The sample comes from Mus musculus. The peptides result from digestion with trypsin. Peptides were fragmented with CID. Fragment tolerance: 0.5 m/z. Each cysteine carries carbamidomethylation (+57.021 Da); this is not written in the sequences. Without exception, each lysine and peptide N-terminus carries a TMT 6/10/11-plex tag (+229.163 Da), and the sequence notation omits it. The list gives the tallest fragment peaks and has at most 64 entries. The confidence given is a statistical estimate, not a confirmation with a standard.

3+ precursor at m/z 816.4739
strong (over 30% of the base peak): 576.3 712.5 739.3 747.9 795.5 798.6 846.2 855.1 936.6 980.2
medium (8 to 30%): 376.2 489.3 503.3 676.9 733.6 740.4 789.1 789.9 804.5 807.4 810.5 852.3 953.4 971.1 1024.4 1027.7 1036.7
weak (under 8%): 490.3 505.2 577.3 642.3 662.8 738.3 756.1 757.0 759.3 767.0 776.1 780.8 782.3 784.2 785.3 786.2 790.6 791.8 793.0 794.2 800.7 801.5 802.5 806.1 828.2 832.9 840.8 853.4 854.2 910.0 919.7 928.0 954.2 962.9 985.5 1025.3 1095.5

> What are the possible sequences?
RVGVFSYGSGLAATLYSLK, 99%

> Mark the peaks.
* 798.6 = b14²⁺
* 855.1 = b15²⁺
* 739.3 = y4
* 936.6 = b16²⁺
* 747.9 = b13²⁺
* 712.5 = b12²⁺
* 576.3 = y3
* 980.2 = b17²⁺
* 376.2 = y1
* 810.5 = precursor-H2O³⁺
* 1027.7 = b18-H2O²⁺
* 852.3 = y5
* 1036.7 = b18²⁺
* 676.9 = y11²⁺ or b11²⁺
* 953.4 = y6 or y16²⁺
* 489.3 = y2
* 789.9 = b14-NH3²⁺ or b14-H2O²⁺
* 1024.4 = y7
* 740.4 = y4 M+1
* 971.1 = b17-H2O²⁺
* 853.4 = y5 M+1
* 577.3 = y3 M+1
* 490.3 = y2 M+1
* 1025.3 = y7 M+1